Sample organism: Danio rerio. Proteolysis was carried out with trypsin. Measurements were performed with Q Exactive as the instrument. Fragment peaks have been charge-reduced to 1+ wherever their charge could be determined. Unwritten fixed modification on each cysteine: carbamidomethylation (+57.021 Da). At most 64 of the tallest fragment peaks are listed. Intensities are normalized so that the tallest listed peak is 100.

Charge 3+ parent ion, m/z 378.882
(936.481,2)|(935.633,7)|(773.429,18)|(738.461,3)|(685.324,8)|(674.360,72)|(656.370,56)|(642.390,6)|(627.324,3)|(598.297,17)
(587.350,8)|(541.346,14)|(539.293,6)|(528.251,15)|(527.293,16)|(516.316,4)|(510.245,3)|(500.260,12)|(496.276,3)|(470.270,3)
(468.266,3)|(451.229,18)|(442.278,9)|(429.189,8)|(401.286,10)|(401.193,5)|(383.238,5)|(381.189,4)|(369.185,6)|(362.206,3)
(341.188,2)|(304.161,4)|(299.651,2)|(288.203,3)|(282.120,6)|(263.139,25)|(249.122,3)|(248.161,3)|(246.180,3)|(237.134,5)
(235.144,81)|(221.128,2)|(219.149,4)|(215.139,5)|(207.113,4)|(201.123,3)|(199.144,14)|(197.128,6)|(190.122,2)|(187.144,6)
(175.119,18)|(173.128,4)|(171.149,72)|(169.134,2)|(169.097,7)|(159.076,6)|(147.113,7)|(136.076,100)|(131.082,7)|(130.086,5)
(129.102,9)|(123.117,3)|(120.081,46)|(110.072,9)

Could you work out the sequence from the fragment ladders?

The precursor appears at m/z 378.882 with charge 3+; its neutral mass is 1133.624 Da.

Start at 19.018 (water plus a proton) and follow the y series from the C-terminus:
y1 147.113: +128.095 = K
y2 246.180: +99.067 = V
y3 383.238: +137.058 = H
y4 470.270: +87.032 = S
y5 527.293: +57.023 = G
y6 674.360: +147.067 = F
y7 773.429: +99.069 = V
Gap between the last y ion and the whole peptide (MH+): 361.20 = a gap, left open

Reading from the N-terminal end, the b series starts at a proton (1.007):
b2 199.144: +198.137 = a mass that would fit V + V
b3 362.206: +163.062 = Y

Putting the steps together: <198.137>YVFGSHVK. This is not a full sequence.

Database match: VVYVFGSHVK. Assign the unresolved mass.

The gap of 198.137 is VV, calculated 198.137.
The whole peptide comes to 1133.623 Da, against 1133.624 measured.

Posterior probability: 0.99
Peak identities:
  147.113 y1
  246.180 y2
  383.238 y3
  470.270 y4
  527.293 y5
  674.360 y6
  773.429 y7
  199.144 b2
  362.206 b3
  129.102 y1-H2O
  130.086 y1-NH3
  171.149 a2
  235.144 int VY-CO
  237.134 int HV
  263.139 int VY
  282.120 int GSH
  381.189 int GSHV
  429.189 int FGSH
  110.072 Imm-H
  120.081 Imm-F
  136.076 Imm-Y